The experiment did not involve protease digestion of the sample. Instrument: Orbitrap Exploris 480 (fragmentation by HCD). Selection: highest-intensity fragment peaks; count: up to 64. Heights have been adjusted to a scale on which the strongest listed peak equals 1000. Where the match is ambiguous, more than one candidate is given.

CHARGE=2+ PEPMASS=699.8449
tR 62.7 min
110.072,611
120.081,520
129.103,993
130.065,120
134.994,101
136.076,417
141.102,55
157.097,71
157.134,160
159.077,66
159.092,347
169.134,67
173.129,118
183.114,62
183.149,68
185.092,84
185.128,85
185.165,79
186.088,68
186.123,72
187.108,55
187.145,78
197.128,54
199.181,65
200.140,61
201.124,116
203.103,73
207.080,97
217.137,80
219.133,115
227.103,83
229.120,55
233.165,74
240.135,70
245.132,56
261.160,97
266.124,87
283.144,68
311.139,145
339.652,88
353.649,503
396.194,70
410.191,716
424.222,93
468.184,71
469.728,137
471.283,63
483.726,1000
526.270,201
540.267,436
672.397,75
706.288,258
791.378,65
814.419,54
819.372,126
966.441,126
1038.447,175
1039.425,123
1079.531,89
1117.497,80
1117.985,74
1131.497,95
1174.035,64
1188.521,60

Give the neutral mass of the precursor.
1397.675 Da, found by subtracting 1.00728 from the m/z and multiplying the difference by 2.

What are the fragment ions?
207.080 (y(2) +MG) | 266.124 (b(2) +HQ) | 468.184 (b(4) +SD) | 706.288 (b(6) +TH) | 353.649 (b(6)++) | 819.372 (b(7) +I) | 410.191 (b(7)++) | 966.441 (b(8) +F) | 483.726 (b(8)++) | 1079.531 (b(9) +I) | 540.267 (b(9)++) | 791.378 (a(7)) | 217.137 (int. IM-CO) | 233.165 (int. IF-CO) | 245.132 (int. IM) | 261.160 (int. IF) | 110.072 (imm(H)) | 120.081 (imm(F))

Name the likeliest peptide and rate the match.
HQSDTHIFIIMG (99%)

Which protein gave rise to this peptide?
Glucose-6-phosphate 1-dehydrogenase (G6PD, P11413, Homo sapiens), residues 27 to 38.

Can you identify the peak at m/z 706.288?
m/z 706.288 represents b(6), namely the first 6 residues (HQSDTH), charge 1+.